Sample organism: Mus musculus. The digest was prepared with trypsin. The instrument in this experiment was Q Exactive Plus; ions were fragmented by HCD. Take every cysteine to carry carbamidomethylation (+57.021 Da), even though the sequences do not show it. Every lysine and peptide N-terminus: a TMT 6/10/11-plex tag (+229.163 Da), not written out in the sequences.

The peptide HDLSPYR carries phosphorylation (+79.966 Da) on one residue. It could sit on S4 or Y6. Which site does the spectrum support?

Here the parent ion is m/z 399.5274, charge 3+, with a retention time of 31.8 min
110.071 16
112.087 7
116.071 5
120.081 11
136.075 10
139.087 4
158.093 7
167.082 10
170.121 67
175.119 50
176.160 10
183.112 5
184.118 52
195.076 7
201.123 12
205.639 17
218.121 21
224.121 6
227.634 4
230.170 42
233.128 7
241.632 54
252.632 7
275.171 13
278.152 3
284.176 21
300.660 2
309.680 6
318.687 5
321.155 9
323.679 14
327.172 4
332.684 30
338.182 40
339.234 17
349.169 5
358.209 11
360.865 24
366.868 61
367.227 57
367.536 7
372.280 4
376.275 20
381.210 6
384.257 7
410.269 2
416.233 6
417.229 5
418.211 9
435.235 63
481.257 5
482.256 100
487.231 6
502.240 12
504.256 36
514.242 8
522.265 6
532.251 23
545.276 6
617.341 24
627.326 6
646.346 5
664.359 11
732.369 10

The site is S4, that is, HDLS(ph)PYR. Judged by y3^2 at 218.121, y2 at 338.182 and y3 at 435.235, the fit is to S4 and not to Y6.

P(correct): 0.98
Peak identities: 175.12 [y1], 338.18 [y2], 435.24 [y3], 218.12 [y3^2], 367.23 [b1], 184.12 [b1^2], 482.26 [b2], 241.63 [b2^2], 158.09 [y1-17], 321.16 [y2-17], 418.21 [y3-17], 504.26 [y4-98], 252.63 [y4-98^2], 617.34 [y5-98], 732.37 [y6-98], 664.36 [b4-98], 332.68 [b4-98^2], 381.21 [b5-98^2], 339.23 [a1], 366.87 [parent-98^3], 110.07 [imm H], 112.09 [imm R-17], 136.08 [imm Y], 230.17 [intact tag]